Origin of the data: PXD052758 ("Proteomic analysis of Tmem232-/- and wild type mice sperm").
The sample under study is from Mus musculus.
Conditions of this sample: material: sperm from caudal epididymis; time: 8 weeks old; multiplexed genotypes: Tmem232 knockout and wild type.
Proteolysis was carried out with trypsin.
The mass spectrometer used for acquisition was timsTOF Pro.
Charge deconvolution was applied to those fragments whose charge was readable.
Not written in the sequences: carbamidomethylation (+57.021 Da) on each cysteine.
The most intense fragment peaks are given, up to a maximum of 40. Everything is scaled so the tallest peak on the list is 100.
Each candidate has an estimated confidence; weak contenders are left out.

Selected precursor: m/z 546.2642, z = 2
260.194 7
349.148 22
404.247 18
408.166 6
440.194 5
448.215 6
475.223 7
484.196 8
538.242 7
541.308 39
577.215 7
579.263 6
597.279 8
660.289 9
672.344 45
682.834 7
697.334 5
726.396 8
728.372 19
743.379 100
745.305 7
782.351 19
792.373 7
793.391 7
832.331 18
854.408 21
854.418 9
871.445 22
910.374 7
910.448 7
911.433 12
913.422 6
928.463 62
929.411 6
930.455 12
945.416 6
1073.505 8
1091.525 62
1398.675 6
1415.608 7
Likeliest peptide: YGQAMHGSLK
Estimated confidence: 0.99
Also possible: none found
PTMs: none | Molecular formula: C47H74N14O14S | Precursor error: -8.3 ppm | Intensity explained: 67% | Bonds covered: 9 of 9 | Protein match: IQ domain-containing protein N (Iqcn, A0A1D5RMD1) | Protein positions: 256-265 | Protein's organism: Mus musculus | Observed mass: 1090.514 Da | Order not fixed by the main ion series: none
Ion assignments:
y(2)+: 260.19
b(3)+: 349.15
y(4)+: 404.25
y(5)+: 541.31
y(6)+: 672.34
y(7)+: 743.38
b(7)+: 745.31
b(8)+: 832.33
y(8)-NH3+: 854.42
y(8)+: 871.45
y(9)-H2O+: 910.45
y(9)-NH3+: 911.43
y(9)+: 928.46
b(9)+: 945.42
prec+: 1091.53